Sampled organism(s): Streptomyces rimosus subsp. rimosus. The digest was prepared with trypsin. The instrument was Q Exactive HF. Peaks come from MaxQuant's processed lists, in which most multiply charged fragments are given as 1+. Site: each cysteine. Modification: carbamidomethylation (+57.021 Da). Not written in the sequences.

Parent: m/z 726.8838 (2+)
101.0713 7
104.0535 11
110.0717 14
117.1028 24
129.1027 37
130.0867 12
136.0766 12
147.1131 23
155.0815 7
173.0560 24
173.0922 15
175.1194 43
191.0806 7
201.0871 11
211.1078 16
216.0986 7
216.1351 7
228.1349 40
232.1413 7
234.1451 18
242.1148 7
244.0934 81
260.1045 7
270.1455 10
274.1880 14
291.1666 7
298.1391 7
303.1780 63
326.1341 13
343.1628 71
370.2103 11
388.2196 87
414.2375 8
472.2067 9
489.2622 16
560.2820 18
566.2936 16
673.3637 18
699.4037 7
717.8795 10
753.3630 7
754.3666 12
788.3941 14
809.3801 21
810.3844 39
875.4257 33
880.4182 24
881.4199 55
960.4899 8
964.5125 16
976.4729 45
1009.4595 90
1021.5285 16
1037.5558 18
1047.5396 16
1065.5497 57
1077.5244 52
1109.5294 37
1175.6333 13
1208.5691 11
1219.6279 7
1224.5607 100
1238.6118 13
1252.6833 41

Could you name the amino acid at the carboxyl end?
Lysine [K].

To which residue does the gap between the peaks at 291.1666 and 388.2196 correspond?
The peaks are 97.0530 apart, matching proline (P) with residue mass 97.0528.

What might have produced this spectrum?
AEGGPWRPITPGSK
P(correct): 0.99

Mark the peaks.
y1 147.11, y2 234.15, y3 291.17, y4 388.22, y5 489.26, y7 699.40, y12 1252.68, b2 201.09, b7 754.37, b10 1065.55, b12 1219.63, y1-H2O 129.10, y1-NH3 130.09, y2-H2O 216.14, y4-H2O 370.21, b10-H2O 1047.54, a2 173.09, a10 1037.56, p-H2O++ 717.88, int(PGS) 242.11, int(EGG) 244.09, int(TPGS) 343.16

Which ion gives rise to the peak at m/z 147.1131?
mz=147.1131; ion=y1; description=the last residue (K), charge 1+